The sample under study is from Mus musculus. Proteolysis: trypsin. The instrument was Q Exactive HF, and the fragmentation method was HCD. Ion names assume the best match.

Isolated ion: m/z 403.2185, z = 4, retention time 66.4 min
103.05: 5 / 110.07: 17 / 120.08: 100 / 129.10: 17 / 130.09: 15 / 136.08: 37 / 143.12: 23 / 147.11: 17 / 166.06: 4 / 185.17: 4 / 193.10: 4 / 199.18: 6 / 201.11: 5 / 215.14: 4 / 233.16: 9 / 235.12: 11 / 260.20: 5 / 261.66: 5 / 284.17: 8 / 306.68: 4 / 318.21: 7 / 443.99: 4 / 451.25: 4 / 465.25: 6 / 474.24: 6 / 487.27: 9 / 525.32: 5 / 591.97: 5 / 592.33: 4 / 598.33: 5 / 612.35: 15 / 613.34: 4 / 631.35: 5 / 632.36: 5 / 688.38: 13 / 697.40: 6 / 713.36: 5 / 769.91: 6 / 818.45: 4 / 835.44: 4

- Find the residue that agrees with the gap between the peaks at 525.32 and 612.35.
  The step is 87.03; serine (S) has residue mass 87.03 and matches it.

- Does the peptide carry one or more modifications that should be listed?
  Yes. To report: deamidation on N6.

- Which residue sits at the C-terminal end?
  It is lysine (K).

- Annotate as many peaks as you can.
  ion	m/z
imm H	110.07
imm F	120.08
y(1)-H2O	129.10
y(1)-NH3	130.09
imm Y	136.08
y(1)	147.11
y(2)	284.17
y(5)^2	306.68
b(3)	451.25
y(8)^2	474.24
y(4)	525.32
y(5)	612.35
b(7)	835.44

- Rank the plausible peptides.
  FFRVLN(+0.98)GYSLQHK, highly likely, 95%

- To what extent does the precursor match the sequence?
  The mass error is +2.3 ppm, as the calculated m/z is 403.2176.